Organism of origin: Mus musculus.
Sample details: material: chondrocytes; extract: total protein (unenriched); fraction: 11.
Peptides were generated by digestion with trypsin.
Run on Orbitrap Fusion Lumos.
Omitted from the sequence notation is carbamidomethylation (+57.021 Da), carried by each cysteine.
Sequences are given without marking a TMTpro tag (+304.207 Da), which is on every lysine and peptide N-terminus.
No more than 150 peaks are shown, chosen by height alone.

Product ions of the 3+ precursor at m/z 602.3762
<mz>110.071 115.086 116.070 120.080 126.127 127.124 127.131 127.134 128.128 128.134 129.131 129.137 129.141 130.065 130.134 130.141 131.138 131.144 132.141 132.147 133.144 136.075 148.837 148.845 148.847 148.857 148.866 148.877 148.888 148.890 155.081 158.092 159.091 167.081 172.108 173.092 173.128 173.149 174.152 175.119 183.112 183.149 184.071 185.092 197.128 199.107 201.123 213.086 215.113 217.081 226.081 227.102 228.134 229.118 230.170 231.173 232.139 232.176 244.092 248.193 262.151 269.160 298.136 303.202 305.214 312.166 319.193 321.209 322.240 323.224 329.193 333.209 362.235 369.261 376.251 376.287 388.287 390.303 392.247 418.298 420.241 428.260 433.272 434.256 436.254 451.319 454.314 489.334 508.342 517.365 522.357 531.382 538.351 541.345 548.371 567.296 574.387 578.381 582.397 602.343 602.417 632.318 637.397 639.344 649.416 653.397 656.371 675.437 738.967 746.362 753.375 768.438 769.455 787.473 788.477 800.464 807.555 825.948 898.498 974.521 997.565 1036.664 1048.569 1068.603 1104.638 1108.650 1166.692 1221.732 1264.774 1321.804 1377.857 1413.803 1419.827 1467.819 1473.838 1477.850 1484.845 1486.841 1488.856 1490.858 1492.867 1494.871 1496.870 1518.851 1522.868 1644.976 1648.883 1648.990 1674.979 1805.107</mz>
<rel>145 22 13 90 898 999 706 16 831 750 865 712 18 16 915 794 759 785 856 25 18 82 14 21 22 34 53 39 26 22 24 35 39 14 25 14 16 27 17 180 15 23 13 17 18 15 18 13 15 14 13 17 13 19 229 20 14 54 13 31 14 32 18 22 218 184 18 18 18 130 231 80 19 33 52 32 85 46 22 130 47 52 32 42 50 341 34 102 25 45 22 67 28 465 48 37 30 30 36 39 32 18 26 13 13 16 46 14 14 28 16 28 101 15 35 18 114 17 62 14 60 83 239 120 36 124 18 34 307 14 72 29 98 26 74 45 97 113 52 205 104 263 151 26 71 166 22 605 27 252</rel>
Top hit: KAVELDLVPGR - almost certain
Modified residues: only the fixed ones
From protein: Transcription initiation factor IIB (Gtf2b, P62915)
Taxon: Mus musculus
Observed mass: 1804.107 Da
Residues the ladder does not order: none
Annotated peaks: 175.12 [y1], 232.14 [y2], 329.19 [y3], 428.26 [y4], 541.35 [y5], 656.37 [y6], 769.46 [y7], 898.50 [y8], 997.57 [y9], 1068.60 [y10], 369.26 [b1(2+)], 454.31 [b3(2+)], 1036.66 [b4], 1264.77 [b6], 1377.86 [b7], 738.97 [b8(2+)], 158.09 [y1-NH3], 215.11 [y2-NH3], 312.17 [y3-NH3], 639.34 [y6-NH3], 1805.11 [precursor], 305.21 [cleaved tag], 126.13 [reporter ion], 127.12 [reporter ion], 127.13 [reporter ion], 127.13 [reporter ion], 128.13 [reporter ion], 128.13 [reporter ion], 129.13 [reporter ion], 129.14 [reporter ion], 129.14 [reporter ion], 130.13 [reporter ion], 130.14 [reporter ion], 131.14 [reporter ion], 131.14 [reporter ion], 132.14 [reporter ion], 132.15 [reporter ion], 133.14 [reporter ion]